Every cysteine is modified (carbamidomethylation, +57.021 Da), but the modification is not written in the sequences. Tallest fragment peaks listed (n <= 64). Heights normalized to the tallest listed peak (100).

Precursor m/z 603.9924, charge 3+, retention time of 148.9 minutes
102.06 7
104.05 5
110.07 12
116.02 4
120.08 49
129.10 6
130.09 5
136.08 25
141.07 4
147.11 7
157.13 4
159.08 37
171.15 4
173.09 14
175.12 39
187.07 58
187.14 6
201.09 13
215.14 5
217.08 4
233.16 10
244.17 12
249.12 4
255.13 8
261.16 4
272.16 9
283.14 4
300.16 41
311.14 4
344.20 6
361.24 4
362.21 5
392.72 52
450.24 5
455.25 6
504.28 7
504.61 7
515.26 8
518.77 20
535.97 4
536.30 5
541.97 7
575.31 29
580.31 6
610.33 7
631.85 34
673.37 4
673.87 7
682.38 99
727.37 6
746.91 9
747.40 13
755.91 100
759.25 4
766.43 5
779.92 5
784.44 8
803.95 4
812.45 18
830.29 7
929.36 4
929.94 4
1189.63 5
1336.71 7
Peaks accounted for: 175.12 = y1+ +R; 515.26 = y4+ +PQD; 784.44 = y6+ +LR; 392.72 = y6++; 450.24 = y7++ +D; 518.77 = y8++ +H; 575.31 = y9++ +L; 631.85 = y10++ +I; 682.38 = y11++ +T; 755.91 = y12++ +F; 504.28 = y12+++; 812.45 = y13++ +L; 541.97 = y13+++; 187.07 = b2+ +DA; 300.16 = b3+ +L; 249.12 = y4-H2O++; 766.43 = y6-H2O+; 673.37 = y11-H2O++; 673.87 = y11-NH3++; 746.91 = y12-H2O++; 747.40 = y12-NH3++; 803.95 = y13-NH3++; 159.08 = a2+; 272.16 = a3+; 187.14 = int. TI-CO; 215.14 = int. TI; 233.16 = int. LF-CO; 261.16 = int. LF; 344.20 = int. LFT-H2O; 362.21 = int. LFT; 110.07 = imm H; 120.08 = imm F; 504.61 = y12+++ 13C
First choice: DALFTILHDLRPQDR
Match probability: 99%
Not ruled out: none close
PTMs: none; Calculated mass: 1808.9533 Da; Precursor error: +1.1 ppm; Explained intensity: 78%; Measured neutral mass: 1808.955 Da; Residues the ladder does not order: D1-A2, L10-R11, P12-D14

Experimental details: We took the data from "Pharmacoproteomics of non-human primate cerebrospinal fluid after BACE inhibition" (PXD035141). Sample: Macaca mulatta. Conditions of this sample: material: cerebrospinal fluid. Protease: trypsin. These are HCD spectra acquired on Q Exactive.